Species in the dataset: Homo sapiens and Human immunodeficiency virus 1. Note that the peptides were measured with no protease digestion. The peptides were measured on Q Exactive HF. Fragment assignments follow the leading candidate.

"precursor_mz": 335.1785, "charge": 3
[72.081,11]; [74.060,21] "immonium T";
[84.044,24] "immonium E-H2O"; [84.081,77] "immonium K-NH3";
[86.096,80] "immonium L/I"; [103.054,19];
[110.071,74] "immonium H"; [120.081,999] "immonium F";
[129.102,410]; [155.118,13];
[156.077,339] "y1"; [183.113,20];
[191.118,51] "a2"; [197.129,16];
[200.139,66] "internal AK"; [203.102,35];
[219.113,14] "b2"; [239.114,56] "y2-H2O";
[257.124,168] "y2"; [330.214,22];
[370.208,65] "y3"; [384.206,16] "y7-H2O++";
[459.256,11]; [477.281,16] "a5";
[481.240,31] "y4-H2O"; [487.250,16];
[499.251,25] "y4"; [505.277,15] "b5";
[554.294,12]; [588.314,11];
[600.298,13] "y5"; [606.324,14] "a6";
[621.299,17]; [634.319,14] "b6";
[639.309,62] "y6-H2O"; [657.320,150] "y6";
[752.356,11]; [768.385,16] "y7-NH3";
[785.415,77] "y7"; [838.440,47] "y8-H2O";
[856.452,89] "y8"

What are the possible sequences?
1. FAKGTEITH (99%)

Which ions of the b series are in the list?
b2, b5 and b6.

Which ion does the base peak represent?
m/z 120.081 is labelled immonium F, which refers to the immonium ion of phenylalanine.

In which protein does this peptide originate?
Eukaryotic translation initiation factor 3 subunit C-like protein (EIF3CL, B5ME19, Homo sapiens), residues 319 to 327 (shared; other genes: 1).

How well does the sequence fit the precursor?
Against the calculated m/z of 335.1784, the error is +0.2 ppm.